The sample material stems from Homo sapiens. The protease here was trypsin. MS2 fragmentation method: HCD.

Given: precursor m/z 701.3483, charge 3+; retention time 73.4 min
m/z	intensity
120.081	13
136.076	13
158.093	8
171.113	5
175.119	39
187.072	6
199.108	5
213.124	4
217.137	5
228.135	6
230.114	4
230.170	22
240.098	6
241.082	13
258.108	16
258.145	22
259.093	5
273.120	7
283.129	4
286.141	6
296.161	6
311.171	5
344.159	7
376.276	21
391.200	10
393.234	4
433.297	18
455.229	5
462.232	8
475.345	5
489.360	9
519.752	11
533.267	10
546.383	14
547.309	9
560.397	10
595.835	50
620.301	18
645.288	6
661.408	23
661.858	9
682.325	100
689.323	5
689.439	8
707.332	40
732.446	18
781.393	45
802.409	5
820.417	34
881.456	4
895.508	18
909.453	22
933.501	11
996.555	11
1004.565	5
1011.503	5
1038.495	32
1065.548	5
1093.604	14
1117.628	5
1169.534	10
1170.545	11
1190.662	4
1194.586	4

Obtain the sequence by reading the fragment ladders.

The 3+ precursor at m/z 701.3483 corresponds to a neutral mass of 2101.023 Da.

From the C-terminus, the y series, with water plus one proton (19.018) as its origin:
y1 175.119: +156.101 = R
y ion 462.232: +287.113 = a gap consistent with T + W
y ion 533.267: +71.035 = A
y ion 620.301: +87.034 = S
y ion 707.332: +87.031 = S
y ion 820.417: +113.085 = L/I
y ion 933.501: +113.084 = L/I
Remainder from the last y ion to MH+: 1168.53 = an unresolved gap

From a start of one proton (1.007), the b ions read from the N-terminal end:
b1 393.234: +392.227 = Y with the terminal +229.16
b ion 682.325: +289.091 = a gap consistent with C(+57.02) + E
b ion 781.393: +99.068 = V
b ion 909.453: +128.060 = Q
b ion 1038.495: +129.042 = E
b ion 1169.534: +131.039 = M

That gives [+229.1629]-Y{289.091}VQEMLLSSA{287.113}R; these steps do not settle the rest. Any L could be I.

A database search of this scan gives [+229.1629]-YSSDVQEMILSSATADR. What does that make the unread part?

Gap 289.091 -> SSD (289.091)
Gap 287.113 -> TAD (287.112)
The whole peptide comes to 2101.020 Da, against 2101.023 measured.

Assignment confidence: almost certain
Interpreted peaks:
mz,ion
175.119,y1
462.232,y4
533.267,y5
620.301,y6
707.332,y7
820.417,y8
933.501,y9
393.234,b1
682.325,b4
781.393,b5
909.453,b6
1038.495,b7
1169.534,b8
158.093,y1-NH3
273.120,y2-NH3
344.159,y3-NH3
689.323,y7-H2O
802.409,y8-H2O
881.456,a6
187.072,AD internal
228.135,VQ internal
230.114,QE-CO internal
240.098,QE-H2O internal
258.108,QE internal
136.076,Imm-Y
230.170,tag ion
1170.545,b8 13C